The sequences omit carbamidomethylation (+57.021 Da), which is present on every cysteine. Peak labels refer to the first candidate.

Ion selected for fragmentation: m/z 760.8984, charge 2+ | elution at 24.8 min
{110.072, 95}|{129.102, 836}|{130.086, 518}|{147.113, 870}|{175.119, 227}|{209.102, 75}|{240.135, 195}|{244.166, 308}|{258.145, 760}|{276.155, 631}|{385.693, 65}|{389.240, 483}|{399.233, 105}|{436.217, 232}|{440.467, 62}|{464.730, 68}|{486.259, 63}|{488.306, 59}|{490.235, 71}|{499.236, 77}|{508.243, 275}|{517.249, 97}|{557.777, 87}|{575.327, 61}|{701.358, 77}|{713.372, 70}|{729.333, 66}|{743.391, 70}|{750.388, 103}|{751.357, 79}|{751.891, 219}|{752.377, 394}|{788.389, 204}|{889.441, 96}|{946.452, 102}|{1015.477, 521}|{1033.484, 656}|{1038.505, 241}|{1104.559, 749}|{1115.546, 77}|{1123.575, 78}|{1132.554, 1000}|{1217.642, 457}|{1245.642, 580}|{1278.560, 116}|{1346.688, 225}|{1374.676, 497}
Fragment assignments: 147.11 -> y1 +K, 276.16 -> y2 +E, 389.24 -> y3 +L, 488.31 -> y4 +V, 399.23 -> b3 +RLE, 486.26 -> b4 +S, 701.36 -> b6 +QS, 788.39 -> b7 +S, 889.44 -> b8 +T, 946.45 -> b9 +G, 1033.48 -> b10 +S, 517.25 -> b10 2+, 1132.55 -> b11 +V, 1245.64 -> b12 +L, 1374.68 -> b13 +E, 129.10 -> y1-H2O, 130.09 -> y1-NH3, 258.15 -> y2-H2O, 1104.56 -> y11-H2O, 1346.69 -> y13-H2O, 385.69 -> b7-H2O 2+, 436.22 -> b8-H2O 2+, 464.73 -> b9-H2O 2+, 1015.48 -> b10-H2O, 508.24 -> b10-H2O 2+, 1115.55 -> b11-NH3, 557.78 -> b11-H2O 2+, 1217.64 -> a12, 751.89 -> parent-H2O 2+, 752.38 -> parent-NH3 2+
Suggested sequence: RLESQSSTGSVLEK
Chance of being right: 99%
PTMs: none; Chemical formula: C62H109N19O25; Calculated mass: 1519.7842 Da; Precursor mass error: -1.3 ppm; Explained intensity: 85%; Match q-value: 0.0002; Source protein: Uncharacterized protein (DPMN_088340, A0A9D4QX75)

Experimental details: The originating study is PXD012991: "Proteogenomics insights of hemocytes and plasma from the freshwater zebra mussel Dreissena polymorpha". Biological source: Dreissena polymorpha. Protease: trypsin. Data were collected on Q Exactive.